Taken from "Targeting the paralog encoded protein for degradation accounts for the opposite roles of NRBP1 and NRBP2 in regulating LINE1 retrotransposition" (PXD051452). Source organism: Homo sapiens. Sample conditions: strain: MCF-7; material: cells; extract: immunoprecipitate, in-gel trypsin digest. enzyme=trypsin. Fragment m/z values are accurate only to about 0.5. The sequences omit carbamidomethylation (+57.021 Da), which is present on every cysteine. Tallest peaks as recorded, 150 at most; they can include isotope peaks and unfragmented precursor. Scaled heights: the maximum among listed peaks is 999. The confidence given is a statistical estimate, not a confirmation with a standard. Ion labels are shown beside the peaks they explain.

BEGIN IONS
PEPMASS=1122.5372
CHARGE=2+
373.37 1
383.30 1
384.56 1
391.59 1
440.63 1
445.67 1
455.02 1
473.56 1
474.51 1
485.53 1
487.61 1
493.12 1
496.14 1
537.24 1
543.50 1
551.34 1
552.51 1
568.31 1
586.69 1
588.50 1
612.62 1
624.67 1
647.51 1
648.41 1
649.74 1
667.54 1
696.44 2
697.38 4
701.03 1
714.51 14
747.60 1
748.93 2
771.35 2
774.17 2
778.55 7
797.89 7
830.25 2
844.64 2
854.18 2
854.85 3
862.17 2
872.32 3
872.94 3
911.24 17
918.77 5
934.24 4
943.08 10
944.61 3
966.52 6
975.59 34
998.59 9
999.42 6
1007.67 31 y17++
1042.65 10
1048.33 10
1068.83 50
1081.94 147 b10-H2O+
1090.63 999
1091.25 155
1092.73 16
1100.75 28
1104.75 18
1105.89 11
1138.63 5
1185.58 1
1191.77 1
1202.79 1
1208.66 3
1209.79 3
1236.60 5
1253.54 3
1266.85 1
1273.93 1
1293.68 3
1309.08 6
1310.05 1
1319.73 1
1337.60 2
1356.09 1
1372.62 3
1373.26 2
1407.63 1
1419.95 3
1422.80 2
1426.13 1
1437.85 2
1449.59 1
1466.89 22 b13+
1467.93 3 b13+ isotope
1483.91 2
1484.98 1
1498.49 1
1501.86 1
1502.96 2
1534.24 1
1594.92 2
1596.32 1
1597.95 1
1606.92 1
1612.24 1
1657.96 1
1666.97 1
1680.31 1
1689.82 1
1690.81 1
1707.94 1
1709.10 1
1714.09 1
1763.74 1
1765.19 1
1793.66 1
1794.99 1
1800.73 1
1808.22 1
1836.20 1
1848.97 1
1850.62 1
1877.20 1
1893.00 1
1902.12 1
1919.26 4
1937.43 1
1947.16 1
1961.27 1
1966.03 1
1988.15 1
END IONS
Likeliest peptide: TEELNREVAGHTEQLQM[+15.9949]SR (weak)
Precursor neutral mass: 2243.060 Da